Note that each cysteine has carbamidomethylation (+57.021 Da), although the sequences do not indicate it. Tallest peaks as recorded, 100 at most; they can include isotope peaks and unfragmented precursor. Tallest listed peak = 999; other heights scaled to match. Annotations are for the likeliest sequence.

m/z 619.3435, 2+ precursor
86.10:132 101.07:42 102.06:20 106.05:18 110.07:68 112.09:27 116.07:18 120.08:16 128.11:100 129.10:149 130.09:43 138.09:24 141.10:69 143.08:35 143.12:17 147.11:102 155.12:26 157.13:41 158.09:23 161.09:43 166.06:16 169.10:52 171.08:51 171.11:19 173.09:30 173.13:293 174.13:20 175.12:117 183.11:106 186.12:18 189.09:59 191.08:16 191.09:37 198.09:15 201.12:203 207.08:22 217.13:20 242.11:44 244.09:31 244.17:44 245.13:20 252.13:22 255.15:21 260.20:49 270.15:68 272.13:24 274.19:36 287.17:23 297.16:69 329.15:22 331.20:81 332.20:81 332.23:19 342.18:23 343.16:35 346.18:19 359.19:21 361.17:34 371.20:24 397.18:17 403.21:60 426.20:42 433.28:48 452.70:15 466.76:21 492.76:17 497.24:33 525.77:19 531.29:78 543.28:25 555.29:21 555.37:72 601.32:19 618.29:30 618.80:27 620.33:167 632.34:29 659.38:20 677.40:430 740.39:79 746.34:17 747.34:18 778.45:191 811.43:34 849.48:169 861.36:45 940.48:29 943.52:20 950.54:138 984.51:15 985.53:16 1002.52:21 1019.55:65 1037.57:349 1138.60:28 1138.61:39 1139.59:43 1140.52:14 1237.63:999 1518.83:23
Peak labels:
120.08,Imm-F
129.10,y1-H2O
130.09,y1-NH3
147.11,y1
173.13,a2
174.13,a2 M+1
183.11,b2-H2O
201.12,b2
270.15,b3-H2O
287.17,int TGK
332.23,y3
346.18,int TPF
361.17,int TSTA
371.20,b4-H2O
433.28,y4
466.76,y9-H2O^2
531.29,int PFTGK
543.28,b6-H2O
659.38,y6-H2O
677.40,y6
778.45,y7
849.48,y8
950.54,y9
1019.55,y10-H2O
1037.57,y10
1138.61,y11
Peptide matches:
1. VTSTATPFTGKK | firm, 99%
Elemental formula: C55H92N14O18
Monoisotopic mass: 1236.6714 Da
Mass error: +0.8 ppm
Explained intensity: 42%
Cleavages seen: 9 of 11
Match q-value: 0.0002
Source protein: ADP-ribose pyrophosphatase (nudF2, A0ABY3ZEH9)
Measured neutral mass: 1236.672 Da

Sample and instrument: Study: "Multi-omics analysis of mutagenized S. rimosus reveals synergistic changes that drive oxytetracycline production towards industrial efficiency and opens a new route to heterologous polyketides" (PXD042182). Sampled organism(s): Streptomyces rimosus subsp. rimosus. Recorded for this sample: material: cells. Proteins were subjected to digestion with trypsin. The instrument in this experiment was Q Exactive HF. The peak lists were processed by MaxQuant, which moves fragments of known charge to their 1+ m/z.